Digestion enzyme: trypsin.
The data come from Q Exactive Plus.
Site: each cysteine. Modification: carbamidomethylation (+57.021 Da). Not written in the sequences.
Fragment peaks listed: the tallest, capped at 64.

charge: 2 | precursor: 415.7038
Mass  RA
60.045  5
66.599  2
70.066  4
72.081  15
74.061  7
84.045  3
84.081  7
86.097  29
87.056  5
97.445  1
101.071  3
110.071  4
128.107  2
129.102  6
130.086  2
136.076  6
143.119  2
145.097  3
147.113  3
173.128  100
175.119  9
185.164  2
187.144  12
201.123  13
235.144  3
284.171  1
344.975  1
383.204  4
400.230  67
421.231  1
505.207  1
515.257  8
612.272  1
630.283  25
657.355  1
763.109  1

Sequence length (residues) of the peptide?
Residues: 7.

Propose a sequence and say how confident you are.
SLDDPQR
Posterior probability: 95%

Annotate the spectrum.
* 60.045 = a1
* 70.066 = Imm-P
* 84.045 = Imm-Q-NH3
* 86.097 = Imm-L/I
* 101.071 = Imm-Q
* 173.128 = a2
* 175.119 = y1
* 201.123 = b2
* 383.204 = y3-NH3
* 400.230 = y3
* 515.257 = y4
* 612.272 = y5-H2O
* 630.283 = y5

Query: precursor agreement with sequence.
The error is +0.1 ppm relative to the theoretical m/z of 415.7038.